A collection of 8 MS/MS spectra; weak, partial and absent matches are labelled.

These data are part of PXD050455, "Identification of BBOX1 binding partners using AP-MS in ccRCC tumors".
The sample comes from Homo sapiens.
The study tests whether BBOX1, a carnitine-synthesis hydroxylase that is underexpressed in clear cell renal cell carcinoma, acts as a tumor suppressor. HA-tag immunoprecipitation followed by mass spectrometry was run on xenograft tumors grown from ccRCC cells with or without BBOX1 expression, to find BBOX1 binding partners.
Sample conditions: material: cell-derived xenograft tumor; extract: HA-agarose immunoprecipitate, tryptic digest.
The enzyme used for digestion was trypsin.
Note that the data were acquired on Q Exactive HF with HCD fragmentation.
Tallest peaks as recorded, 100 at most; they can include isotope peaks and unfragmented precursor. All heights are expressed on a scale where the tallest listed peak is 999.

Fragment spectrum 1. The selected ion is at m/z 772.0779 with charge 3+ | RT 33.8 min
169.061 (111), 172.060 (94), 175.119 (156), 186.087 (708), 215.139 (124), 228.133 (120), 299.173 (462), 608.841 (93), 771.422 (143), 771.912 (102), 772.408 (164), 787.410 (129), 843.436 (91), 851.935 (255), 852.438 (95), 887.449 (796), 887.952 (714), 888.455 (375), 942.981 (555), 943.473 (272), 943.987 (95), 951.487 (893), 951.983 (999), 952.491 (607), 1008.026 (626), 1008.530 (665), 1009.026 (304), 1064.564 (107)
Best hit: ANLLQAEVEELRATLEQTER via the M+1 peak
How sure: 90%
Annotation: 169.061 -> b2-NH3, 175.119 -> y1, 186.087 -> b2, 215.139 -> int. TL, 228.133 -> int. NL, 299.173 -> b3, 608.841 -> y10++, 787.410 -> y13++, 843.436 -> y14-NH3++, 851.935 -> y14++, 852.438 -> y14++ 13C, 887.449 -> y15++, 887.952 -> y15++ 13C, 888.455 -> y15++ 13C2, 942.981 -> y16-NH3++, 951.487 -> y16++, 951.983 -> y16++ 13C, 952.491 -> y16++ 13C2, 1008.026 -> y17++, 1008.530 -> y17++ 13C, 1009.026 -> y17++ 13C2, 1064.564 -> y18++

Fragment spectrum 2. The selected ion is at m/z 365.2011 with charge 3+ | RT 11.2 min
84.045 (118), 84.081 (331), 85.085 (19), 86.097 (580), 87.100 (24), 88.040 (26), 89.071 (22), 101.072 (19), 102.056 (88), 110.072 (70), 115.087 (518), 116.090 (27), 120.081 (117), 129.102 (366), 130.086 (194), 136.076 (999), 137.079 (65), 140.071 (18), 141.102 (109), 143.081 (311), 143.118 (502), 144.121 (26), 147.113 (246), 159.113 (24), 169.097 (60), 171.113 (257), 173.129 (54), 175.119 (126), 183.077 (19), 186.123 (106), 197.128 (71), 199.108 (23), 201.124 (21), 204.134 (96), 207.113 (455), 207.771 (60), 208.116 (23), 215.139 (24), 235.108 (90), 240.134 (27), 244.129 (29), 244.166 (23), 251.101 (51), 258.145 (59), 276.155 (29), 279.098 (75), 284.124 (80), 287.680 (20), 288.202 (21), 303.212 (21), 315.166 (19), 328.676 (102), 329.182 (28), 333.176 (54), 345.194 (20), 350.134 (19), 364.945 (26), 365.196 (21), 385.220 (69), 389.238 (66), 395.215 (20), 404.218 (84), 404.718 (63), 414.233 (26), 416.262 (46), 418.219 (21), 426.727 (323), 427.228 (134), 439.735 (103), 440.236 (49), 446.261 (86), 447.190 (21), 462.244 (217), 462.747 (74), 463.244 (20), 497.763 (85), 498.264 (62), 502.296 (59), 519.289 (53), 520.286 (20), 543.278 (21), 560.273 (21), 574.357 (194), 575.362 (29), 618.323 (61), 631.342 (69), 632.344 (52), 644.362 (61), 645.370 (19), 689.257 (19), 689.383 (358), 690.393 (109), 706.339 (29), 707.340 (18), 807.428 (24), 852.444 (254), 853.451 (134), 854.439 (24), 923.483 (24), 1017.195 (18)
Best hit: VAAYDK[Carbamidomethyl]LEK
How sure: 40%
Other possibilities: VAAYDKLE[Carbamidomethyl]K (30%)
Annotation for the first candidate: 84.045 -> imm E-H2O, 84.081 -> imm K-NH3, 85.085 -> imm K-NH3 13C, 86.097 -> imm L/I, 87.100 -> imm L/I 13C, 88.040 -> imm D, 102.056 -> imm E, 115.087 -> int. AA-CO, 116.090 -> int. AA-CO 13C, 129.102 -> y1-H2O, 130.086 -> y1-NH3, 136.076 -> imm Y, 137.079 -> imm Y 13C, 143.081 -> int. AA, 143.118 -> a2, 144.121 -> a2 13C, 147.113 -> y1, 171.113 -> b2, 207.113 -> int. AY-CO, 208.116 -> int. AY-CO 13C, 235.108 -> int. AY, 251.101 -> int. YD-CO, 258.145 -> y2-H2O, 276.155 -> y2, 279.098 -> int. YD, 287.680 -> y4++, 345.194 -> y5++, 350.134 -> int. AYD, 389.238 -> y3, 414.233 -> int. DK[Carbamidomethyl]L, 426.727 -> y6++, 427.228 -> y6++ 13C, 462.244 -> y7++, 462.747 -> y7++ 13C, 463.244 -> y7++ 13C2, 497.763 -> y8++, 498.264 -> y8++ 13C, 543.278 -> int. DK[Carbamidomethyl]LE, 574.357 -> y4, 575.362 -> y4 13C, 689.383 -> y5, 852.444 -> y6, 853.451 -> y6 13C, 923.483 -> y7

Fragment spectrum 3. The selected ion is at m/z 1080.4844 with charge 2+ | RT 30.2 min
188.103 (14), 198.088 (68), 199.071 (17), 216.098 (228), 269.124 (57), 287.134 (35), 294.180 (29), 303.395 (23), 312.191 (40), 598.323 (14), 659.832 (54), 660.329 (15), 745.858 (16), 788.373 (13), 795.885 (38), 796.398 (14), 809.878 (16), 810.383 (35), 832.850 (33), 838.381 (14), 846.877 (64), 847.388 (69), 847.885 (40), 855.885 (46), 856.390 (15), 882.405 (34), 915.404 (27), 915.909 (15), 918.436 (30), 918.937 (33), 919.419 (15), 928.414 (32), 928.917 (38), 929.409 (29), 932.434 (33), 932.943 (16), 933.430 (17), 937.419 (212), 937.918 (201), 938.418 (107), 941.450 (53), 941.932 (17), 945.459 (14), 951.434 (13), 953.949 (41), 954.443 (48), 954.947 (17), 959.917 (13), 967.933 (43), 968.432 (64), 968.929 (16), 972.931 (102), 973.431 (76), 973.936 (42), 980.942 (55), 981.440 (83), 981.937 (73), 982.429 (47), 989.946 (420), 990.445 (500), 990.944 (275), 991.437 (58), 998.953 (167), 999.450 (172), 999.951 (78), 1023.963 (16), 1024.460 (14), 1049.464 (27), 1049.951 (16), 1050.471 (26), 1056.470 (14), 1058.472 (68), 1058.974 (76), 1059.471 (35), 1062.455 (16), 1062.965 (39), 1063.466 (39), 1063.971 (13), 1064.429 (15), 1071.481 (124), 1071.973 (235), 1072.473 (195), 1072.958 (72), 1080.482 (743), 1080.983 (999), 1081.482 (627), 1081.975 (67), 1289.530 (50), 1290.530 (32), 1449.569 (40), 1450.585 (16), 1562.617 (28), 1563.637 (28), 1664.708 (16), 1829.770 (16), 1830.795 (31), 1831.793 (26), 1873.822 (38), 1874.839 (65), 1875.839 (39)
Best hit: NTAPLTLC[Carbamidomethyl]PLNIGSQGSTDY with a calcium ion in place of two protons (+37.947 Da); the site is not settled
How sure: 40%
Annotation: 188.103 -> a2, 198.088 -> b2-H2O, 199.071 -> b2-NH3, 216.098 -> b2, 269.124 -> b3-H2O, 287.134 -> b3, 294.180 -> int. PLT-H2O, 312.191 -> int. PLT, 598.323 -> b6, 1071.481 -> precursor-H2O++, 1071.973 -> precursor-NH3++, 1072.473 -> precursor-NH3++ 13C, 1080.482 -> precursor++, 1080.983 -> precursor++ 13C, 1081.482 -> precursor++ 13C2, 1081.975 -> precursor++ 13C3, 1289.530 -> y12, 1290.530 -> y12 13C, 1449.569 -> y13, 1450.585 -> y13 13C, 1562.617 -> y14, 1873.822 -> y17, 1874.839 -> y17 13C, 1875.839 -> y17 13C2

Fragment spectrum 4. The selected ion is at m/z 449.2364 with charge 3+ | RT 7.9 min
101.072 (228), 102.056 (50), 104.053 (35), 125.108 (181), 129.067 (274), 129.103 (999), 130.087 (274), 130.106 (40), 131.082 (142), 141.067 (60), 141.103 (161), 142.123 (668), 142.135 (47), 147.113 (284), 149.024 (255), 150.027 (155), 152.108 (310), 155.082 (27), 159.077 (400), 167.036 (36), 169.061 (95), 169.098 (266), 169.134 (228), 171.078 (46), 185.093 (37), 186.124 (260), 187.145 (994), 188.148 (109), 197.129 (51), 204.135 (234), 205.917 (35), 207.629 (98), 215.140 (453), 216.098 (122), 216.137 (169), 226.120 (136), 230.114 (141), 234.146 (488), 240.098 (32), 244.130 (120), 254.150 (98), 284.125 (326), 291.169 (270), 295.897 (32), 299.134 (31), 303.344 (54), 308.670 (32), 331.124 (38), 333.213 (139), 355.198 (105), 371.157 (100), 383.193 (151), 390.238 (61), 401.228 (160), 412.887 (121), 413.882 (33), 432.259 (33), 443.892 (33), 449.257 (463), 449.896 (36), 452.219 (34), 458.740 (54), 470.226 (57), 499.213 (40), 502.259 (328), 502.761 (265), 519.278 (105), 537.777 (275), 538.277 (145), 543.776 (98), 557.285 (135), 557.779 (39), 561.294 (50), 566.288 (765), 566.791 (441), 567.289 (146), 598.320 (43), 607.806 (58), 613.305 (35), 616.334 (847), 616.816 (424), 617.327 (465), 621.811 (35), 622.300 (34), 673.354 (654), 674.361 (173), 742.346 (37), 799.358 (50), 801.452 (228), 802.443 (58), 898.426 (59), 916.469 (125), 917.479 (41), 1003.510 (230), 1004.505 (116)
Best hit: LTGASDK[Carbamidomethyl]PGEVSK
How sure: 75%
Annotation: 101.072 -> int. GA-CO, 102.056 -> imm E, 129.067 -> int. GA, 129.103 -> y1-H2O, 130.087 -> y1-NH3, 130.106 -> y1-H2O 13C, 131.082 -> int. TG-CO, 141.067 -> int. TG-H2O, 147.113 -> y1, 155.082 -> int. PG, 159.077 -> int. TG, 187.145 -> a2, 188.148 -> a2 13C, 197.129 -> b2-H2O, 215.140 -> b2, 216.098 -> int. GAS, 216.137 -> y2-H2O, 230.114 -> int. TGA, 234.146 -> y2, 254.150 -> b3-H2O, 284.125 -> int. PGE, 308.670 -> y6++, 331.124 -> int. GASD, 333.213 -> y3, 383.193 -> int. PGEV, 401.228 -> y7++, 458.740 -> y8++, 470.226 -> int. PGEVS, 502.259 -> y9++, 502.761 -> y9++ 13C, 519.278 -> y5, 537.777 -> y10++, 538.277 -> y10++ 13C, 557.285 -> y11-H2O++, 557.779 -> y11-NH3++, 566.288 -> y11++, 566.791 -> y11++ 13C, 567.289 -> y11++ 13C2, 598.320 -> y6-H2O, 607.806 -> y12-H2O++, 616.334 -> y6, 616.816 -> y12++, 673.354 -> precursor++, 801.452 -> y7, 916.469 -> y8, 917.479 -> y8 13C, 1003.510 -> y9, 1004.505 -> y9 13C

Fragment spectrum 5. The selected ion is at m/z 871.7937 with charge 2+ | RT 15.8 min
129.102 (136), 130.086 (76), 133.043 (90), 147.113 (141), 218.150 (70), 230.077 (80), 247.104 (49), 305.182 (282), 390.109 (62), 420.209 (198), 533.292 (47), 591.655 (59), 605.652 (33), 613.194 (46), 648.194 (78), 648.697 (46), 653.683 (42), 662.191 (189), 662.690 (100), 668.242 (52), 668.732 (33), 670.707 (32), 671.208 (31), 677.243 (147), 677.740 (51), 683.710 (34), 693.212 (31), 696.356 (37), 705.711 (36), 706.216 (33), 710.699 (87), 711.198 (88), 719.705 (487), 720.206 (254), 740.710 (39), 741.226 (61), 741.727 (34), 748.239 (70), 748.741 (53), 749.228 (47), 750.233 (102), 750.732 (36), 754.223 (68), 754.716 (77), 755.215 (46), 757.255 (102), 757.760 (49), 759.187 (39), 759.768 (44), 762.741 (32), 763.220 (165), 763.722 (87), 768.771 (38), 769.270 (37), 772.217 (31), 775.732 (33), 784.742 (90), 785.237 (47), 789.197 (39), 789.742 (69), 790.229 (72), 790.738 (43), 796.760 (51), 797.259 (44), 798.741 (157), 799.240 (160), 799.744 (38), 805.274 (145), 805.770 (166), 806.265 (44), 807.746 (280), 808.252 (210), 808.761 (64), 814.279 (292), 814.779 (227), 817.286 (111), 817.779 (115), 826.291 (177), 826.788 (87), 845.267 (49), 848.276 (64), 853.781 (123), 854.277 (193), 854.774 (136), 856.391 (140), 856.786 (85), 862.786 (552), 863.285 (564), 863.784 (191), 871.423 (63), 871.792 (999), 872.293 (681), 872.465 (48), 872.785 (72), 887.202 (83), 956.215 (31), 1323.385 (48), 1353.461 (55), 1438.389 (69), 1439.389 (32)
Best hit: DNC[Carbamidomethyl]PC[Carbamidomethyl]SDC[Carbamidomethyl]YLDSAK, carrying a calcium ion in place of two protons (+37.947 Da) at an undetermined site
How sure: 90%
Annotation: 129.102 -> y1-H2O, 130.086 -> y1-NH3, 133.043 -> imm C(cam), 147.113 -> y1, 218.150 -> y2, 230.077 -> b2, 305.182 -> y3, 390.109 -> b3, 420.209 -> y4, 533.292 -> y5, 668.242 -> y11-H2O++, 668.732 -> y11-NH3++, 677.243 -> y11++, 677.740 -> y11++ 13C, 696.356 -> y6, 757.255 -> y12++, 757.760 -> y12++ 13C, 805.274 -> y13-H2O++, 805.770 -> y13-NH3++, 806.265 -> y13-NH3++ 13C, 814.279 -> y13++, 814.779 -> y13++ 13C, 856.391 -> y7, 862.786 -> precursor-H2O++, 863.285 -> precursor-H2O++ 13C, 863.784 -> precursor-H2O++ 13C2, 871.792 -> precursor++, 872.293 -> precursor++ 13C, 887.202 -> b7, 1323.385 -> b10

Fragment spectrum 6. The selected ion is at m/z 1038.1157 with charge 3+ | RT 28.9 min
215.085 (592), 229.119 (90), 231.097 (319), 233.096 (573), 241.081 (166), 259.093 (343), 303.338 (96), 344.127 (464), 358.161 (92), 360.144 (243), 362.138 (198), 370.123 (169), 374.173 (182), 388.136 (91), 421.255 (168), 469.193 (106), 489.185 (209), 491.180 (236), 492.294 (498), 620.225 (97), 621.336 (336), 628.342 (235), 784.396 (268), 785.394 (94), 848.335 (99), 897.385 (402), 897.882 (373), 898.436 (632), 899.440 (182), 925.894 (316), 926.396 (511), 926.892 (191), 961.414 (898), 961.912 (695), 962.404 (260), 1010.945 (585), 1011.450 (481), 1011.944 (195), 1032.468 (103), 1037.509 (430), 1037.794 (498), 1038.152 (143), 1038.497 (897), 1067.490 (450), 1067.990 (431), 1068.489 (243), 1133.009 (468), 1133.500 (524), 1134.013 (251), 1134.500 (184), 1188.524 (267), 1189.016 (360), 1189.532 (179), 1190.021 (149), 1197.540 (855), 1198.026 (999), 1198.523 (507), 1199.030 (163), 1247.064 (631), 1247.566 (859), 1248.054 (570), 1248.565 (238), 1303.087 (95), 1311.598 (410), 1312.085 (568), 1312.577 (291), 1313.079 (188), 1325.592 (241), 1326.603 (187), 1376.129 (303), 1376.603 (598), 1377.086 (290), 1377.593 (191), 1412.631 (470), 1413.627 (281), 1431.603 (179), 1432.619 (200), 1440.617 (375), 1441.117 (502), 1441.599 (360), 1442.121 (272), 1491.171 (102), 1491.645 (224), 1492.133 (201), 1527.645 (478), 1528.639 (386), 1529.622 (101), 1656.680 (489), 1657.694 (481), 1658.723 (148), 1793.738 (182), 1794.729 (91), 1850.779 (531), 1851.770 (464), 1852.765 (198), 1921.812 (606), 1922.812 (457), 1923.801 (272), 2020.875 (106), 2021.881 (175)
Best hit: MTEEEVEMLVAGHEDSN[Ammonia-loss]GC[Carbamidomethyl]INYEAFVR
How sure: 70%
Annotation: 215.085 -> b2-H2O, 229.119 -> int. EV, 231.097 -> int. TE, 233.096 -> b2, 241.081 -> int. EE-H2O, 259.093 -> int. EE, 344.127 -> b3-H2O, 358.161 -> int. EEV, 362.138 -> b3, 370.123 -> int. EEE-H2O, 374.173 -> int. EML, 388.136 -> int. EEE, 421.255 -> y3, 489.185 -> int. TEEE, 491.180 -> b4, 492.294 -> y4, 620.225 -> b5, 621.336 -> y5, 784.396 -> y6, 785.394 -> y6 13C, 848.335 -> b7, 897.385 -> y15++, 897.882 -> y15++ 13C, 898.436 -> y7, 899.440 -> y7 13C, 925.894 -> y16++, 926.396 -> y16++ 13C, 926.892 -> y16++ 13C2, 961.414 -> y17++, 961.912 -> y17++ 13C, 1010.945 -> y18++, 1011.450 -> y18++ 13C, 1011.944 -> y18++ 13C2, 1067.490 -> y19++, 1067.990 -> y19++ 13C, 1068.489 -> y19++ 13C2, 1133.009 -> y20++, 1188.524 -> y21-H2O++, 1189.016 -> y21-H2O++ 13C, 1197.540 -> y21++, 1247.064 -> y22++, 1247.566 -> y22++ 13C, 1303.087 -> y23-NH3++, 1311.598 -> y23++, 1325.592 -> y11, 1326.603 -> y11 13C, 1412.631 -> y12, 1413.627 -> y12 13C, 1431.603 -> y25-H2O++, 1440.617 -> y25++, 1441.117 -> y25++ 13C, 1491.171 -> y26++, 1527.645 -> y13, 1528.639 -> y13 13C, 1656.680 -> y14, 1657.694 -> y14 13C, 1793.738 -> y15, 1794.729 -> y15 13C, 1850.779 -> y16, 1851.770 -> y16 13C, 1852.765 -> y16 13C2, 1921.812 -> y17, 1922.812 -> y17 13C, 1923.801 -> y17 13C2, 2020.875 -> y18, 2021.881 -> y18 13C

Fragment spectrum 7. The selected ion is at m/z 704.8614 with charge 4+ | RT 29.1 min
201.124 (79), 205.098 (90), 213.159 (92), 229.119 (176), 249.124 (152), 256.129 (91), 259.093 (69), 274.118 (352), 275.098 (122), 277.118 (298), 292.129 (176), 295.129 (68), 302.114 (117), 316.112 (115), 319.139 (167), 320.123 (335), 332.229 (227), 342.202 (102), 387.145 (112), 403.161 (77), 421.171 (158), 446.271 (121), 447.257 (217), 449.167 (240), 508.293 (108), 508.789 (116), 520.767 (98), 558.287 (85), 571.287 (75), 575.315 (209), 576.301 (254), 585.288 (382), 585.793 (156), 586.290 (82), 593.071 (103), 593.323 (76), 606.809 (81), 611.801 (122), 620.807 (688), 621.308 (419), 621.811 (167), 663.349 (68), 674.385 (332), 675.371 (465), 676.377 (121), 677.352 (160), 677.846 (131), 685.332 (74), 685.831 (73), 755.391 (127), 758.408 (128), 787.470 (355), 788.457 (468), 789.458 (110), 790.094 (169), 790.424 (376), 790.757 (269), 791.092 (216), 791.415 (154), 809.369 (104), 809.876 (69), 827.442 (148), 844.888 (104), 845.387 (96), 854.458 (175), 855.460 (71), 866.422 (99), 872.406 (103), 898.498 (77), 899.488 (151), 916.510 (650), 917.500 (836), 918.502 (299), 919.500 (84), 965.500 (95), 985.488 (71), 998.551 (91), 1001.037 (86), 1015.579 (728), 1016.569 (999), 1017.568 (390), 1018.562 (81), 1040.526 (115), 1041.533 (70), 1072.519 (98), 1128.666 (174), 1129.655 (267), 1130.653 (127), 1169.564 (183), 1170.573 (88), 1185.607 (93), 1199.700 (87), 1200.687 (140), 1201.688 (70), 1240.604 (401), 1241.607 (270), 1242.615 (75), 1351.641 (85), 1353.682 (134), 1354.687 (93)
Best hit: unassigned

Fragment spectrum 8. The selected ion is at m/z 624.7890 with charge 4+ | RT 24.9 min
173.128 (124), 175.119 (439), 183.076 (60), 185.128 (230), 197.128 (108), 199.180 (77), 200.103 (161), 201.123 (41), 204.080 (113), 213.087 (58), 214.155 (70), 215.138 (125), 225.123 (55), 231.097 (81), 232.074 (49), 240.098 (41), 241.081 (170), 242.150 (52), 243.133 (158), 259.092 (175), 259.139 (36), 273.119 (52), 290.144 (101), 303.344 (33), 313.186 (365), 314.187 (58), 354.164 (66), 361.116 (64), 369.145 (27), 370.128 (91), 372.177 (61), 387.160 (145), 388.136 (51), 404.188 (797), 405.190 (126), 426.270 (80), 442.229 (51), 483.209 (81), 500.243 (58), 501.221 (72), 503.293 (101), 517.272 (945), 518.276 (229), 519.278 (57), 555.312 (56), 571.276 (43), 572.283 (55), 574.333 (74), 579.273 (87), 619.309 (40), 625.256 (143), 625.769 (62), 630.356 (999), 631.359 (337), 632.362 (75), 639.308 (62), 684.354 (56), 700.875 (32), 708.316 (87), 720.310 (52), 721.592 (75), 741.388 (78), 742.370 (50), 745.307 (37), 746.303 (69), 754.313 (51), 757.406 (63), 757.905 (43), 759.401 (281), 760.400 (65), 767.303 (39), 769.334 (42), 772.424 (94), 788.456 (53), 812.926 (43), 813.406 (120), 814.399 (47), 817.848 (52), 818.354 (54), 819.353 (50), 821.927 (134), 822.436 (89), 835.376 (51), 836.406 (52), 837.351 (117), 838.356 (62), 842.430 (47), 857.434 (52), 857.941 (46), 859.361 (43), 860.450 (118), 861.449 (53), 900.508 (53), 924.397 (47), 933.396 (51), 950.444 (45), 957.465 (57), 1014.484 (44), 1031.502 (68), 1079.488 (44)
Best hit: IAQLEEELEEEQGNTELINDR with an aluminium ion in place of three protons (+23.958 Da); the site is not settled
How sure: 90%
Annotation: 175.119 -> y1, 185.128 -> b2, 200.103 -> int. AQ, 213.087 -> int. TE-H2O, 214.155 -> int. QL-CO, 215.138 -> int. EL-CO, 225.123 -> int. EL-H2O, 231.097 -> int. TE, 241.081 -> int. EE-H2O, 242.150 -> int. QL, 243.133 -> int. EL, 259.092 -> int. EE, 259.139 -> y4++, 273.119 -> y2-NH3, 290.144 -> y2, 313.186 -> b3, 314.187 -> b3 13C, 354.164 -> int. EEL-H2O, 372.177 -> int. EEL, 387.160 -> y3-NH3, 388.136 -> int. EEE, 404.188 -> y3, 405.190 -> y3 13C, 426.270 -> b4, 500.243 -> y4-NH3, 501.221 -> int. EELE, 517.272 -> y4, 518.276 -> y4 13C, 519.278 -> y4 13C2, 571.276 -> y10-H2O++, 579.273 -> b5, 630.356 -> y5, 631.359 -> y5 13C, 632.362 -> y5 13C2, 708.316 -> b6, 741.388 -> y6-H2O, 742.370 -> y6-NH3, 759.401 -> y6, 760.400 -> y6 13C, 837.351 -> b7, 838.356 -> b7 13C, 842.430 -> y7-H2O, 860.450 -> y7, 861.449 -> y7 13C, 933.396 -> b8-NH3, 950.444 -> b8, 957.465 -> y8-NH3, 1014.484 -> y9-NH3, 1031.502 -> y9, 1079.488 -> b9